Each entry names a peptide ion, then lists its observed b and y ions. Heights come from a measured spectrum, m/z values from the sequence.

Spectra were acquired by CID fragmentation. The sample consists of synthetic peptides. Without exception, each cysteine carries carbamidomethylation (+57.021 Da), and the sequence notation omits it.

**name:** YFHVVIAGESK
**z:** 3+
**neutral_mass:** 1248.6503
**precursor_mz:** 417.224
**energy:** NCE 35
# m/z (Th)	Intensity [%]	Annotation
491.246	100	y5
646.335	45	b5
604.330	42	y6
380.213	32	b6^2+
302.669	27	y6^2+
234.145	26	y2
323.671	25	b5^2+
246.127	22	y5^2+
759.419	14	b6
547.266	13	b4
470.267	6	y9^2+
420.209	5	y4
508.764	5	b9^2+
448.198	5	b3
363.187	3	y3
352.203	3	y7^2+
703.398	2	y7
274.137	2	b4^2+
830.456	2	b7
210.608	2	y4^2+
147.113	1	y1
887.477	1	b8
311.139	1	b2
444.242	1	b8^2+
802.467	1	y8
552.280	1	b10^2+
224.603	1	b3^2+
1016.520	1	b9
182.097	1	y3^2+
939.526	1	y9
117.576	1	y2^2+

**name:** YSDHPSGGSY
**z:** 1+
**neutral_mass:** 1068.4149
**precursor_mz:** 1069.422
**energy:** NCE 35
# m/z (Th)	Intensity [%]	Annotation
567.241	100	y6
888.348	51	b9
503.188	41	b4
801.316	28	b8
704.300	24	y7
906.359	16	y9
819.327	16	y8
744.295	15	b7
687.273	13	b6
600.241	6	b5
470.188	3	y5
383.156	1	y4
326.135	1	y3
366.130	1	b3

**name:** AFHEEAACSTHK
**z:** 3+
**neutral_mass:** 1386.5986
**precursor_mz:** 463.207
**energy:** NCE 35
# m/z (Th)	Intensity [%]	Annotation
585.254	100	y10^2+
452.203	35	y8^2+
621.254	32	b11^2+
632.282	27	y5
472.251	21	y4
614.257	20	b5
516.724	17	y9^2+
316.645	14	y5^2+
756.331	14	b7
685.294	13	b6
356.172	13	b3
385.219	13	y3
378.669	9	b7^2+
343.151	9	b6^2+
352.163	8	y6^2+
147.113	6	y1
219.113	6	b2
703.319	5	y6
774.356	4	y7
658.788	4	y11^2+
387.682	4	y7^2+
485.214	4	b4
307.632	3	b5^2+
236.629	2	y4^2+
284.172	2	y2
458.685	2	b8^2+
243.111	2	b4^2+
916.362	2	b8
903.399	2	y8
178.589	1	b3^2+
193.113	1	y3^2+
1104.442	1	b10
1032.442	1	y9

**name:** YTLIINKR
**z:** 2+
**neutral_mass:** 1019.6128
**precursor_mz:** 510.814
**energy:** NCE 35
# m/z (Th)	Intensity [%]	Annotation
530.341	100	y4
378.758	82	y6^2+
643.425	77	y5
756.509	75	y6
429.282	37	y7^2+
417.257	29	y3
265.118	18	b2
491.286	13	b4
378.202	11	b3
857.557	6	y7
175.119	6	y1
322.216	5	y5^2+
303.214	4	y2
604.370	2	b5
846.508	1	b7
423.758	1	b7^2+
718.413	1	b6

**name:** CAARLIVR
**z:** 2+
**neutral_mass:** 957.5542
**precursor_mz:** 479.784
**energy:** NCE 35
# m/z (Th)	Intensity [%]	Annotation
784.450	100	b7
175.119	51	y1
685.381	42	b6
500.355	31	y4
459.213	23	b4
387.271	17	y3
572.297	11	b5
303.112	10	b3
274.187	10	y2
232.075	9	b2
343.194	7	b6^2+
399.769	6	y7^2+
364.250	5	y6^2+
286.652	4	b5^2+
392.729	3	b7^2+
328.732	2	y5^2+
230.110	1	b4^2+
727.494	1	y6
656.457	1	y5
798.531	1	y7